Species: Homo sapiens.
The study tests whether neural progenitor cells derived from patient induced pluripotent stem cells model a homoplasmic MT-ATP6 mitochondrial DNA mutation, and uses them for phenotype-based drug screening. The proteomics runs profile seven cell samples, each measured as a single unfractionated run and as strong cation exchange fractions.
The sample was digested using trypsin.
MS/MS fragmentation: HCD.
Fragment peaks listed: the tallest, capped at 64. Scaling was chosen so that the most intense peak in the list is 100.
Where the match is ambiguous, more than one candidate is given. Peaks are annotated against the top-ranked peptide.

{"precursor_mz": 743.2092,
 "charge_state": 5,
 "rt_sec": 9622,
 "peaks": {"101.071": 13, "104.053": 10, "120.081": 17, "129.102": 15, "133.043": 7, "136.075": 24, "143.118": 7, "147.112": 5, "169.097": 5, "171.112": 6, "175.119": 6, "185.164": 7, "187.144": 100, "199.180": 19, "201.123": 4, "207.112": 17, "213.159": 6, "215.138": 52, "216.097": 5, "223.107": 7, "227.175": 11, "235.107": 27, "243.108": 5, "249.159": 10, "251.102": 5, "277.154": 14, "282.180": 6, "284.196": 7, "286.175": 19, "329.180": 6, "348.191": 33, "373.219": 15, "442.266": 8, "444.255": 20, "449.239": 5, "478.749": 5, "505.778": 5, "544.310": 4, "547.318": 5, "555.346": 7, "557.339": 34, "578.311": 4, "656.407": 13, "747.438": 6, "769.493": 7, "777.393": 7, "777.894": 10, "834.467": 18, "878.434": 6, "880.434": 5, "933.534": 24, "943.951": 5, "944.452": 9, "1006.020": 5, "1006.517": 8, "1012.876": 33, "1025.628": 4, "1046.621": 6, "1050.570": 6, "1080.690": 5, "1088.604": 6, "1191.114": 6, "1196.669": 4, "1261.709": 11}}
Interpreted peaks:
175.119  y1 +R
373.219  y3 +PT
444.255  y4 +A
557.339  y5 +L
656.407  y6 +V
769.493  y7 +L
1196.669  y11
1012.876  y27^3
1050.570  y28^3 +L
215.138  b2 +TL
286.175  b3 +A
449.239  b4 +Y
544.310  b5-H2O
834.467  b15-NH3^2
187.144  a2
169.097  internal PA
185.164  internal IV-CO
199.180  internal LL-CO
207.112  internal AY-CO
213.159  internal IV
227.175  internal LL
235.107  internal AY
249.159  internal YL-CO
277.154  internal YL
282.180  internal LPA
284.196  internal AIV
348.191  internal LAY
101.071  imm(Q)
133.043  imm(C(cam))
136.075  imm(Y)
Putative peptide: TLAYLLPAIVHINHQPYLERGDGPIC[Carbamidomethyl]LVLAPTR isolated at M+1 [0.70] or TLAYLLPAIVHIN[Deamidated]HQPYLERGDGPIC[Carbamidomethyl]LVLAPTR [0.10] or TLAYLLPAIVHINHQ[Deamidated]PYLERGDGPIC[Carbamidomethyl]LVLAPTR [0.05]
From protein: Probable ATP-dependent RNA helicase DDX17 (DDX17, Q92841)
Protein positions: 222-254
Observed mass: 3711.010 Da (M+1 peak)